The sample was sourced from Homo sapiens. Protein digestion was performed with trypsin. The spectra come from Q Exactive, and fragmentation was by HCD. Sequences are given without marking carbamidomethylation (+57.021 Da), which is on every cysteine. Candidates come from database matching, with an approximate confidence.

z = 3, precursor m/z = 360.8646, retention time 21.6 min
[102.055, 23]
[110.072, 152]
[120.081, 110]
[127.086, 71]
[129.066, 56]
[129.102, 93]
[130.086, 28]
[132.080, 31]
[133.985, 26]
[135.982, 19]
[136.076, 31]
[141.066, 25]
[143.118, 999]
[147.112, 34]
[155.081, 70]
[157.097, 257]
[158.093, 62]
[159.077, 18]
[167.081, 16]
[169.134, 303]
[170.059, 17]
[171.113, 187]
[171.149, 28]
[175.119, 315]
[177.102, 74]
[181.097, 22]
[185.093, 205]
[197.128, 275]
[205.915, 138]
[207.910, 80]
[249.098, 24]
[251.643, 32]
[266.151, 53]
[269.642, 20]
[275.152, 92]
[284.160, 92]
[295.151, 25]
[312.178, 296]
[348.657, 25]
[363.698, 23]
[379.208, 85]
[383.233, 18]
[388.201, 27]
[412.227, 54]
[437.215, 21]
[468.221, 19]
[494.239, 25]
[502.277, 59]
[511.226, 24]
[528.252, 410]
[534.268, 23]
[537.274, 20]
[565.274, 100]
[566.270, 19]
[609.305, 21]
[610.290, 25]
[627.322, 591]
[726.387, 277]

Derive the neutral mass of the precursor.
Evaluating 3 × (m/z − 1.00728) gives 1079.572 Da.

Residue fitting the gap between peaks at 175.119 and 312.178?
Observed 137.059, residue mass 137.059, matched to histidine (H).

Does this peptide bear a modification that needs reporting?
No.

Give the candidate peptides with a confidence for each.
GISPVVSEHR - high, 99%

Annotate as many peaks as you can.
imm E at 102.055 | imm H at 110.072 | a2 at 143.118 | internal-SP-CO at 157.097 | y1-NH3 at 158.093 | internal-SP-H2O at 167.081 | internal-PV-CO at 169.134 | b2 at 171.113 | y1 at 175.119 | internal-SP at 185.093 | internal-PV at 197.128 | internal-SPV-H2O at 266.151 | y7+++ at 275.152 | internal-SPV at 284.160 | y2-NH3 at 295.151 | y2 at 312.178 | y6++ at 363.698 | y7++ at 412.227 | y4-NH3 at 511.226 | y4 at 528.252 | y5-H2O at 609.305 | y5-NH3 at 610.290 | y5 at 627.322 | y6 at 726.387